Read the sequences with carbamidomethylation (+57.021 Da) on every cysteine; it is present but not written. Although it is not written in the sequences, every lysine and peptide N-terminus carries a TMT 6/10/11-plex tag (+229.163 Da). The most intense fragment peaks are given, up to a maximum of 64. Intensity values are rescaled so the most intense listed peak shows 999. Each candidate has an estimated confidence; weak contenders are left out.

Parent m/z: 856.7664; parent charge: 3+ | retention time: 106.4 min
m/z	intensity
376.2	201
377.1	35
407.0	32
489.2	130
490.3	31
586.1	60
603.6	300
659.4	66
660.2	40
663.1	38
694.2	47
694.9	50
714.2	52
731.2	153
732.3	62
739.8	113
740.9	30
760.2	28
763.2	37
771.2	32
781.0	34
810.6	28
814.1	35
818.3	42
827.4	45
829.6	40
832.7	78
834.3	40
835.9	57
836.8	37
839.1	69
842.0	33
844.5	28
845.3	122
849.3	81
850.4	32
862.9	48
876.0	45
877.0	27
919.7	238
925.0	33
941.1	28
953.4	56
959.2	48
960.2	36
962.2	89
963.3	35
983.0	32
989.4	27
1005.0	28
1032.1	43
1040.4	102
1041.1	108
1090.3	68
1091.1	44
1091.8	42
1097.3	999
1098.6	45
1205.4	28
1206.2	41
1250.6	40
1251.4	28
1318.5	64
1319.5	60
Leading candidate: CCLWIQDLCMDLQNLK, probability 99%
Mods: only the fixed ones
Chemical formula: C105[13C]8H184N26[15N]2O31S4
Calculated mass: 2567.2774 Da
Explained intensity: 61%
Cleavages seen: 9 of 15
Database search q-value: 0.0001
Organism: Mus musculus
Measured neutral mass: 2567.277 Da
Fragment annotation:
y1 376.2
y1 isotope 377.1
y2 489.2
y2 isotope 490.3
y3 or b7 2+ 603.6
b3 663.1
y4 731.2
y4 isotope 732.3
y10 2+ or b9 2+ 739.8
y5 844.5
b4 849.3
b4 isotope 850.4
b12 2+ 919.7
y13 2+ 953.4
b5 962.2
b5 isotope 963.3
b14 2+ 1040.4
b15 2+ 1097.3
b7 1205.4
y8 1250.6
y8 isotope 1251.4
b8 1318.5
b8 isotope 1319.5

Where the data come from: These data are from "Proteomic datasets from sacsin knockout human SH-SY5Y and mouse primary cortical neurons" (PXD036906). Organism: Mus musculus. Proteolysis was carried out with trypsin. Fragmentation technique: CID. Fragments were measured at unit resolution, so match them within 0.5 m/z.